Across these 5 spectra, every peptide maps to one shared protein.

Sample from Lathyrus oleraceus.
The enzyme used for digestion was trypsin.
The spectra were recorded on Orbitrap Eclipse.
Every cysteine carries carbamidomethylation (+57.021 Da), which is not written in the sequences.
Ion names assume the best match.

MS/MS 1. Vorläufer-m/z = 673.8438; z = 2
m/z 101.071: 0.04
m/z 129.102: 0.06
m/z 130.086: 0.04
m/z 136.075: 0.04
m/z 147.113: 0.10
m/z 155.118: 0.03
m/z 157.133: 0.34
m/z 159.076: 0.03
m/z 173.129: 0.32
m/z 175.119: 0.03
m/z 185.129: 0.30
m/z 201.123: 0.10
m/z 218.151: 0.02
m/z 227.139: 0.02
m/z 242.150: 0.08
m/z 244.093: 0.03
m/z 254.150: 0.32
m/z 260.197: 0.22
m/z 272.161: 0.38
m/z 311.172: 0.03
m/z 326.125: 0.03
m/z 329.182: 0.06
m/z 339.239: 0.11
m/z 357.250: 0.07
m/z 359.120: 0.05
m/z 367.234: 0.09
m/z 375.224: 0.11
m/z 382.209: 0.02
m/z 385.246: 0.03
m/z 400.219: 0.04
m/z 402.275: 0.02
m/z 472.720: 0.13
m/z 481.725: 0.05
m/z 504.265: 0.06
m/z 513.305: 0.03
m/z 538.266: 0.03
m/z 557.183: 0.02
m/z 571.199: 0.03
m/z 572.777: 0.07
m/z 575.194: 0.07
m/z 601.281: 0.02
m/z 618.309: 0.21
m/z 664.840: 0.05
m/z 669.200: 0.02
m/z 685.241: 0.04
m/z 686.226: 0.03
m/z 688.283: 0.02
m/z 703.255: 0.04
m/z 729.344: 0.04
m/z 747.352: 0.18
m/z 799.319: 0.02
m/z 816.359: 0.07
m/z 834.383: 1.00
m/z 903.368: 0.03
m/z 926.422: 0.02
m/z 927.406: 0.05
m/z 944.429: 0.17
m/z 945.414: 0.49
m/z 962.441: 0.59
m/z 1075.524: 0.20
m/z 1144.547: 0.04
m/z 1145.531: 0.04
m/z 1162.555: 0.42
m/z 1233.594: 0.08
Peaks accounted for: 147.11 y1, 260.20 y2, 375.22 y3, 504.27 y4, 618.31 y5, 747.35 y6, 834.38 y7, 962.44 y8, 481.73 y8++, 1075.52 y9, 538.27 y9++, 1162.56 y10, 1233.59 y11, 185.13 b2, 272.16 b3, 385.25 b4, 513.31 b5, 129.10 y1-H2O, 130.09 y1-NH3, 601.28 y5-NH3, 729.34 y6-H2O, 944.43 y8-H2O, 945.41 y8-NH3, 472.72 y8-H2O++, 1144.55 y10-H2O, 1145.53 y10-NH3, 572.78 y10-H2O++, 254.15 b3-H2O, 367.23 b4-H2O, 157.13 a2, 357.25 a4, 664.84 prec-H2O++, 159.08 int(AS), 173.13 int(SL-CO), 201.12 int(SL), 242.15 int(LQ), 244.09 int(EN), 311.17 int(SLQ-H2O), 329.18 int(SLQ), 359.12 int(NED), 400.22 int(ASLQ), 101.07 immonium Q
First choice: LASLQSENEDLK (secure)

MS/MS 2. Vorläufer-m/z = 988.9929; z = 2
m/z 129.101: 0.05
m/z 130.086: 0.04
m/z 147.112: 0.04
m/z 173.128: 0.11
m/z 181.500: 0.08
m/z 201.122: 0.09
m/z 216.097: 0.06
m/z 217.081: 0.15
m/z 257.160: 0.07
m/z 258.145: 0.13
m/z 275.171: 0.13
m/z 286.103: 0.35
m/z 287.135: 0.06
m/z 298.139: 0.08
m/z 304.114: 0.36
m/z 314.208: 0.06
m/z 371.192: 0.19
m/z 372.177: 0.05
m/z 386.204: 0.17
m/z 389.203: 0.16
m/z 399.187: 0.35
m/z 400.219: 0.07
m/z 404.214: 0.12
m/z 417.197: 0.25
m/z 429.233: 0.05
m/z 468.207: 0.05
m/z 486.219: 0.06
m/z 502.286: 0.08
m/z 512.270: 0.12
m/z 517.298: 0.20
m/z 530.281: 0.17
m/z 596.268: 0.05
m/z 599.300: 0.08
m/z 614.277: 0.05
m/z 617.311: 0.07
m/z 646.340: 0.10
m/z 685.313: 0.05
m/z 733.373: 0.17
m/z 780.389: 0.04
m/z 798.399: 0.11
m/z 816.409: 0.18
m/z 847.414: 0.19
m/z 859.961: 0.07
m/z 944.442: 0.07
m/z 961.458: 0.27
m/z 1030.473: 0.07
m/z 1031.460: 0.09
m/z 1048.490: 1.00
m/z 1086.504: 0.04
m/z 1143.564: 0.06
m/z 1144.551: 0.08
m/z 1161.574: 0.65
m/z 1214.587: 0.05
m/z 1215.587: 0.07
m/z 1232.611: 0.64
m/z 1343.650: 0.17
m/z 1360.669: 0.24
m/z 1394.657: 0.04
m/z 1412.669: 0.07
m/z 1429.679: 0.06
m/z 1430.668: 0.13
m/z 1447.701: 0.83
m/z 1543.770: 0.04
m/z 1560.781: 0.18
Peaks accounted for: 147.11 y1, 275.17 y2, 404.21 y3, 517.30 y4, 646.34 y5, 733.37 y6, 847.41 y7, 961.46 y8, 1048.49 y9, 1161.57 y10, 1232.61 y11, 1360.67 y12, 1447.70 y13, 1560.78 y14, 217.08 b2, 304.11 b3, 417.20 b4, 530.28 b5, 617.31 b6, 816.41 b8, 129.10 y1-H2O, 130.09 y1-NH3, 257.16 y2-H2O, 258.15 y2-NH3, 386.20 y3-H2O, 1030.47 y9-H2O, 1031.46 y9-NH3, 1143.56 y10-H2O, 1144.55 y10-NH3, 1215.59 y11-NH3, 1343.65 y12-NH3, 1429.68 y13-H2O, 1430.67 y13-NH3, 1543.77 y14-NH3, 286.10 b3-H2O, 399.19 b4-H2O, 512.27 b5-H2O, 599.30 b6-H2O, 798.40 b8-H2O, 389.20 a4, 502.29 a5, 173.13 int(SL-CO), 201.12 int(SL), 216.10 int(SQ), 287.14 int(SQA), 314.21 int(SLL), 371.19 int(LEQ), 372.18 int(ELE), 400.22 int(LSQA), 429.23 int(DSLL)
First choice: TDSLLSQALSNNSELEQK (secure)

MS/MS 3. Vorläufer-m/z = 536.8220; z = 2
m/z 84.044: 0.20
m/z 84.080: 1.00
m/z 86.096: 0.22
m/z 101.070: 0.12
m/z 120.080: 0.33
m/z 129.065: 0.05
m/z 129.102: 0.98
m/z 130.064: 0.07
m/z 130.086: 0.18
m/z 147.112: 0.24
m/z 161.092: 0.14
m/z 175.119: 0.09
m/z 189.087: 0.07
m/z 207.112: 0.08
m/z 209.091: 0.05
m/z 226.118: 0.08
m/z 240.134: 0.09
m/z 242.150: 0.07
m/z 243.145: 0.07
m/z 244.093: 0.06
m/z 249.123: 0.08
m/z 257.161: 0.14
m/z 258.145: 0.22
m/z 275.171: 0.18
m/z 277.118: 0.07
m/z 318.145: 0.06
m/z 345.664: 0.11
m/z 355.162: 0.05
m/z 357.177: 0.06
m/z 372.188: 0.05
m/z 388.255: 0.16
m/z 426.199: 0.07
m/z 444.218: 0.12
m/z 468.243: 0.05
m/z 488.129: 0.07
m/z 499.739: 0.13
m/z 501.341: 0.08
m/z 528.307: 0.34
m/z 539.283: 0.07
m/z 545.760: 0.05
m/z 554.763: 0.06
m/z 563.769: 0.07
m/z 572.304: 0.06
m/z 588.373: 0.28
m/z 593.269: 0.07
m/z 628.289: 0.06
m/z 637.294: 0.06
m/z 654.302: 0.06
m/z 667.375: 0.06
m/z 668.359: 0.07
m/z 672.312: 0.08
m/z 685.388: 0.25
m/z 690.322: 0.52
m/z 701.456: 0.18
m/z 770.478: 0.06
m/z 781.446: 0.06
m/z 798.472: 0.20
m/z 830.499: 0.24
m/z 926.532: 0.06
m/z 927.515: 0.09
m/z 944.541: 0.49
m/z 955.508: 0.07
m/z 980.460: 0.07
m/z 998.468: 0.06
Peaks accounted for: 147.11 y1, 275.17 y2, 388.26 y3, 501.34 y4, 588.37 y5, 701.46 y6, 830.50 y7, 944.54 y8, 243.15 b2, 372.19 b3, 572.30 b5, 685.39 b6, 798.47 b7, 926.53 b8, 129.10 y1-H2O, 130.09 y1-NH3, 257.16 y2-H2O, 258.15 y2-NH3, 927.52 y8-NH3, 226.12 b2-NH3, 355.16 b3-NH3, 468.24 b4-NH3, 667.38 b6-H2O, 668.36 b6-NH3, 781.45 b7-NH3, 770.48 a7, 528.31 prec-NH3++, 242.15 int(LQ), 244.09 int(NE), 357.18 int(NEI), 84.04 immonium E-H2O, 84.08 immonium K-NH3, 86.10 immonium L/I, 101.07 immonium Q
First choice: KNEISLLQK (secure)

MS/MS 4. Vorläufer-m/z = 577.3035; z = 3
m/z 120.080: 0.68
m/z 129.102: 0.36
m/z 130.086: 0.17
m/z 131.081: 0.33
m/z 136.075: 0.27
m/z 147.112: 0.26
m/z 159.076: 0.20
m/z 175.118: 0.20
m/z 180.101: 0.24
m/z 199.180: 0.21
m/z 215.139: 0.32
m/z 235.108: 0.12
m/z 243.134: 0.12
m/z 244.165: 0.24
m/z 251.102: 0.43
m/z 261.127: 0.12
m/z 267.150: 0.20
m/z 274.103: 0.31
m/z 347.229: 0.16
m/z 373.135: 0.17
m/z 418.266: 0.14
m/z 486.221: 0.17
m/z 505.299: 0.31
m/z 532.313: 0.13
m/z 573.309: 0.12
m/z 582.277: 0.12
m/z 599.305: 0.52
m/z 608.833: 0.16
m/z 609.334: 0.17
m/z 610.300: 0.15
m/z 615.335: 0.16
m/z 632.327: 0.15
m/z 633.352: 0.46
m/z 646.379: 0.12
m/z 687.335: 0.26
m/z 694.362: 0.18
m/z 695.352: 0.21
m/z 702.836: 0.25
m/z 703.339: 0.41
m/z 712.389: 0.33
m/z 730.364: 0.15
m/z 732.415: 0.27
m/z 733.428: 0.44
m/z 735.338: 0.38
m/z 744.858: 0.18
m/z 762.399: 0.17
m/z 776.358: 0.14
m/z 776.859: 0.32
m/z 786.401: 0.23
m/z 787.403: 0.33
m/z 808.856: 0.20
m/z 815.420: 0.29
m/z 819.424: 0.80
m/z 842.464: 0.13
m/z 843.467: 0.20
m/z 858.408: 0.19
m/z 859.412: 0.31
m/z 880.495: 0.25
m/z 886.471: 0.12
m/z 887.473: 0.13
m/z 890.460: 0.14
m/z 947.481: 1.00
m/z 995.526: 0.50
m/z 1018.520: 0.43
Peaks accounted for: 147.11 y1, 347.23 y3, 418.27 y4, 505.30 y5, 633.35 y6, 762.40 y7, 819.42 y8, 890.46 y9, 947.48 y10, 1018.52 y11, 599.31 b5, 712.39 b6, 129.10 y1-H2O, 130.09 y1-NH3, 582.28 b5-NH3, 199.18 a2, 373.14 int(EEN), 486.22 int(LEEN)
First choice: ILEENIAGAGEQSASLK (secure)
Apparently also in the isolation window: DKLSSTPLVVDDVNPK [z=3] - 244.17 y2, 632.33 b6, 687.34 y6, 786.40 y7, 842.46 b8

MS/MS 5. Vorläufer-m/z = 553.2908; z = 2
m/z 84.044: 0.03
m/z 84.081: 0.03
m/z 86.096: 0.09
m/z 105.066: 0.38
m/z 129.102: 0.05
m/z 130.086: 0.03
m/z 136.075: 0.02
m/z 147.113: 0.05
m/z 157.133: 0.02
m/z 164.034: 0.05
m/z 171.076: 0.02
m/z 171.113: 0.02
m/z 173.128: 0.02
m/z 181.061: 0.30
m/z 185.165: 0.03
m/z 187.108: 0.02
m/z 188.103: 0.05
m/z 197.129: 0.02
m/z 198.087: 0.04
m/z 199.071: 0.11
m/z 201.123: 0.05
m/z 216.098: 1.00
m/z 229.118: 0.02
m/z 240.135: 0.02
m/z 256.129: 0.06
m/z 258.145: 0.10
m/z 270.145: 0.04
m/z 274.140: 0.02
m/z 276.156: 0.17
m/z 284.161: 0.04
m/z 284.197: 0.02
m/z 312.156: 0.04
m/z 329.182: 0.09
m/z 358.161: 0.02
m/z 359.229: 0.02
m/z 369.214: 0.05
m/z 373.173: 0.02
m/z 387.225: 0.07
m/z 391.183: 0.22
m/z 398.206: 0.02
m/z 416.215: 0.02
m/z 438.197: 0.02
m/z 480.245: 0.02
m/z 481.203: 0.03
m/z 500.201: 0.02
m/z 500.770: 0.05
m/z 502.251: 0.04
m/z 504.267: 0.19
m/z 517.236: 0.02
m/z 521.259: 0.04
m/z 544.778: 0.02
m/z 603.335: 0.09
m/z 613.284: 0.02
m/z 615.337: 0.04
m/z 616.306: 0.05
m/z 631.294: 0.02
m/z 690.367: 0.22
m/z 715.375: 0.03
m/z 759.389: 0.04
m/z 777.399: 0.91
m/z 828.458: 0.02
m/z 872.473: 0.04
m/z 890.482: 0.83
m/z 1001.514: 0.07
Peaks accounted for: 147.11 y1, 276.16 y2, 391.18 y3, 504.27 y4, 603.34 y5, 690.37 y6, 777.40 y7, 890.48 y8, 216.10 b2, 329.18 b3, 416.22 b4, 129.10 y1-H2O, 130.09 y1-NH3, 258.15 y2-H2O, 373.17 y3-H2O, 759.39 y7-H2O, 872.47 y8-H2O, 1001.51 y9-NH3, 500.77 y9-H2O++, 198.09 b2-H2O, 199.07 b2-NH3, 312.16 b3-NH3, 398.21 b4-H2O, 188.10 a2, 544.78 prec-NH3++, 173.13 int(IS-CO), 187.11 int(SV), 201.12 int(IS), 229.12 int(ID), 256.13 int(SSV-H2O), 274.14 int(SSV), 358.16 int(IDE), 387.23 int(ISSV), 84.04 immonium E-H2O, 84.08 immonium K-NH3, 86.10 immonium L/I
First choice: SQISSVIDEK (secure)

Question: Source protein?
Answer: Uncharacterized protein (KIW84_074098, A0A9D4VSV0, Pisum sativum).

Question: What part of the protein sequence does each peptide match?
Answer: TDSLLSQALSNNSELEQK (432-449), ILEENIAGAGEQSASLK (827-843), LASLQSENEDLK (853-864), SQISSVIDEK (1093-1102), KNEISLLQK (1253-1261).

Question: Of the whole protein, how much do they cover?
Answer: Together they cover 66 out of 1360 residues (5%).